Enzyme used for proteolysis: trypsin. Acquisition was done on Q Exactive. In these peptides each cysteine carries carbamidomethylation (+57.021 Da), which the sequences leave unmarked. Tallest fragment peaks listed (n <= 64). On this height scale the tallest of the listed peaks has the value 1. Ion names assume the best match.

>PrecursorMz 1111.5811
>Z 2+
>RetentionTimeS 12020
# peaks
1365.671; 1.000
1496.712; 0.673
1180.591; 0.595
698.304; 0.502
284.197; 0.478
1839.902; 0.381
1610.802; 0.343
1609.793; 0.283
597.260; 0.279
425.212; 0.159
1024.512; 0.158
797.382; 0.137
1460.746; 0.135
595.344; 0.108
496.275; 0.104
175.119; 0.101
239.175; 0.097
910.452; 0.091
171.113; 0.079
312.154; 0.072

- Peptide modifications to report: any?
  Modifications to report: none.

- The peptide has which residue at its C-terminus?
  R (arginine).

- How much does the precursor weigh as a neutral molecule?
  The m/z less the proton mass (1.00728), all multiplied by 2, is 2221.148 Da.

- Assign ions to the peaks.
  y1 (175.12) | y3 (425.21) | y5 (597.26) | y6 (698.30) | y7 (797.38) | y8 (910.45) | y9 (1024.51) | y11 (1180.59) | y13 (1365.67) | y14 (1496.71) | y15 (1609.79) | y17 (1839.90) | b2 (171.11) | b3 (284.20) | b6-H2O (595.34) | y15 isotope (1610.80)

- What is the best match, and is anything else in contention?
  GLLVTELMGQGVNLVTGDYSR
Confidence in the match: 0.99
Could also be: nothing close

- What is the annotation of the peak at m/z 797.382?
  At m/z 797.382: y7, corresponding to the last 7 residues (VTGDYSR), charge 1+.

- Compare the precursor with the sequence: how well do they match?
  Calc. m/z 1111.5779, error +2.9 ppm.

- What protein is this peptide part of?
  PmbA protein (pmbA, Q9HVU9), residues 369 to 389.

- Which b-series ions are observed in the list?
  b2 and b3.